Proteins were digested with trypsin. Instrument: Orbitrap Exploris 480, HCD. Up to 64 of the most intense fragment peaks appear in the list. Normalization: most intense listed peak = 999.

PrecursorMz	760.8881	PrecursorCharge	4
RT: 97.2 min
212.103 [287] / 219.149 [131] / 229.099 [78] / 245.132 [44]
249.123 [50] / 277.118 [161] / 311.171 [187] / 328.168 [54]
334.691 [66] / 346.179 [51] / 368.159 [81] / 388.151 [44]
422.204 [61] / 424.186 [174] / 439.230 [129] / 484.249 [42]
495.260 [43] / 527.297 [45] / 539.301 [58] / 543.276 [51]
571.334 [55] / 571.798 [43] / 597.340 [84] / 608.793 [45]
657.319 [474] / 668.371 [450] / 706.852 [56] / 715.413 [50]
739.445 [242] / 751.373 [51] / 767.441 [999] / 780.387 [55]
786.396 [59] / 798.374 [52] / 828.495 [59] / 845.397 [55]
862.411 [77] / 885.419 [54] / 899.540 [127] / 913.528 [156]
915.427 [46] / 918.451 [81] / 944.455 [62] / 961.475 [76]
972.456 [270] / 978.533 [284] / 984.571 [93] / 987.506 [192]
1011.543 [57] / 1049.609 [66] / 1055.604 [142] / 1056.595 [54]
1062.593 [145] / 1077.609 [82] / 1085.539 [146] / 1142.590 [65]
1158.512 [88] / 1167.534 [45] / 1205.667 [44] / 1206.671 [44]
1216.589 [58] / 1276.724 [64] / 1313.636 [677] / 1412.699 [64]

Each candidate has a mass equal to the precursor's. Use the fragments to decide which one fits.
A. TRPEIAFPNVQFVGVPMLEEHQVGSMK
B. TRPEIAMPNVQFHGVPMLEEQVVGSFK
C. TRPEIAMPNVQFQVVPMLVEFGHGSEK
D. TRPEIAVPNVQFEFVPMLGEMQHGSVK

Answer: D
Matched b and y ions: 7 for A, 4 for B, 4 for C and 23 for D.

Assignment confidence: almost certain, 99%
Interpreted peaks:
ion	m/z
internal PN	212.103
internal PM	229.099
internal FE-CO	249.123
internal FE	277.118
internal VPN	311.171
internal VPM	328.168
b6++	334.691
internal FEF	424.186
internal PNVQ	439.230
b4	484.249
y5	527.297
b10++	539.301
y10++	543.276
b5	597.340
y11++	608.793
y12++	657.319
b6	668.371
y13++	706.852
a7	739.445
b7	767.441
y14++	780.387
y7	786.396
y8	915.427
y16++	918.451
y9	972.456
b9	978.533
a10	1049.609
b10	1077.609
y10	1085.539
b11	1205.667
b11 M+1	1206.671
y11	1216.589
y12	1313.636
y13	1412.699
Another precursor seems to contribute: LMTLYALNLELAR, 2+, precursor 760.93. Ions: b2 245.132, b3 346.179, y6 715.413, y7 828.495, y9 1062.593, y11 1276.724